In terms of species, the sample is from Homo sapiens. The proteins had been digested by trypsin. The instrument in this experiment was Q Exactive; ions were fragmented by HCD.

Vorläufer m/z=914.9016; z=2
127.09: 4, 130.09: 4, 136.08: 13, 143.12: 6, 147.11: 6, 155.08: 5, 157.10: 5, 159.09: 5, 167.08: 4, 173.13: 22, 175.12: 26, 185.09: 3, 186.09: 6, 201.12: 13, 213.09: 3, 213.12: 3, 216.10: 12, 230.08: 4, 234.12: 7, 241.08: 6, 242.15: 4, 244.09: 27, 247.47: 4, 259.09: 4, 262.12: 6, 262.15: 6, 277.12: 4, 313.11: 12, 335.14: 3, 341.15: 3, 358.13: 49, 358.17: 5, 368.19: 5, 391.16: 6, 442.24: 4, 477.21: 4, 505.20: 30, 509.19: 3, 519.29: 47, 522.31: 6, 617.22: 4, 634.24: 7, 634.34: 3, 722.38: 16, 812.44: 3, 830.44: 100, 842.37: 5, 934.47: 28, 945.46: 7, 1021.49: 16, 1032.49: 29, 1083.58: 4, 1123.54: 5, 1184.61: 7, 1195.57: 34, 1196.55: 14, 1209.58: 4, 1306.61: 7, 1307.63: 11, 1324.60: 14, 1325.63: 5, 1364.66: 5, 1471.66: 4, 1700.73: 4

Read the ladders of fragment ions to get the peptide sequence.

Precursor m/z = 914.9016, charge = 2+, neutral mass = 1827.789 Da.

y series, reading in from the C-terminus, initial value water plus a proton (19.018):
y1 175.12: +156.10 = R
y2 262.15: +87.03 = S
y 519.29: +257.14 = a gap that could be E + K, or R + T
y 830.44: +311.15 = unidentified residues
y 945.46: +115.02 = D
y 1032.49: +87.03 = S
y 1324.60: +292.11 = a gap that could be E + Y
y 1471.66: +147.06 = F
y 1700.73: +229.07 = a gap that could be D + N
Step from the final y ion to the whole peptide (MH+): 128.07 = A with the terminal +57.02

We read the b series from the N-terminus, starting from a proton (1.007):
b2 244.09: +243.08 = a gap that could be D + Q, or E + N, or G + W
b3 358.13: +114.04 = N
b4 505.20: +147.07 = F
b5 634.24: +129.04 = E

Across the two ladders, b 244.09 to the complement of y 1700.73: 115.02 = D
Across the two ladders, b 634.24 to the complement of y 1032.49: 163.07 = Y

Combined: (+57.02)-ADNFEYSD{311.15}{257.14}SR. These steps give only the mass of each gap.

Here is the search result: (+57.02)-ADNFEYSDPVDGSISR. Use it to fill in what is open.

The gap of 311.15 is PVD, calculated 311.148.
The gap of 257.14 is GSI, calculated 257.138.
Total: 1827.791 Da calculated, 1827.789 Da from the precursor.

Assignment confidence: probable
Peak annotations: 175.12 y(1)+ | 262.15 y(2)+ | 519.29 y(5)+ | 830.44 y(8)+ | 945.46 y(9)+ | 1032.49 y(10)+ | 1324.60 y(12)+ | 1471.66 y(13)+ | 1700.73 y(15)+ | 244.09 b(2)+ | 358.13 b(3)+ | 505.20 b(4)+ | 634.24 b(5)+ | 617.22 b(5)-NH3+ | 216.10 a(2)+ | 173.13 int SI-CO | 185.09 int DP-CO | 201.12 int SI | 213.09 int DP | 230.08 int DN | 234.12 int NF-CO | 262.12 int NF | 277.12 int FE | 391.16 int NFE | 136.08 imm Y